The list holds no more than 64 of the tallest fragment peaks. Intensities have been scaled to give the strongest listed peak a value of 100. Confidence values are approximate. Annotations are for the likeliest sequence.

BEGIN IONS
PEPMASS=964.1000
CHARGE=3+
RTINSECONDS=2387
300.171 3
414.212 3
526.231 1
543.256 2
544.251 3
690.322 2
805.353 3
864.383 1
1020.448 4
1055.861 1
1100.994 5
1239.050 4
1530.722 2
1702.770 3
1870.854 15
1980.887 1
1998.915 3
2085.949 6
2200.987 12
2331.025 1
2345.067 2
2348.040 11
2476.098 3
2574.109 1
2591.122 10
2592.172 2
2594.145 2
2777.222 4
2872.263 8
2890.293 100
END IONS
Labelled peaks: [(300.171, "b2"), (414.212, "b3"), (526.231, "b4-NH3"), (543.256, "b4"), (690.322, "b5"), (805.353, "b6"), (864.383, "y24^3"), (1020.448, "b8"), (1100.994, "y21^2"), (1239.050, "y23^2"), (1530.722, "y14"), (1702.770, "y16"), (1870.854, "y18"), (1980.887, "y19-H2O"), (1998.915, "y19"), (2085.949, "y20"), (2200.987, "y21"), (2331.025, "y22-NH3"), (2348.040, "y22"), (2574.109, "y24-NH3"), (2591.122, "y24"), (2777.222, "y25"), (2890.293, "precursor")]
Top hit: LWNEFDSQPAGDFAHDDSDEAALALR
ID confidence: 0.90
Chemical formula: C126H180N34O45 | Calculated mass: 2889.2842 Da | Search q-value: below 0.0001 | From protein: Leucine--tRNA ligase (leuS, B8GW27) | Location: 677-702 | Organism: Caulobacter vibrioides

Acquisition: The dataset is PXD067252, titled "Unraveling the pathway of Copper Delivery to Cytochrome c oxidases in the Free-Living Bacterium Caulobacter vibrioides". Sampled organism(s): Caulobacter vibrioides NA1000. Experimental condition: strain: NA1000; material: whole cells. Proteins were cut into peptides with trypsin. The spectra were recorded on timsTOF Pro.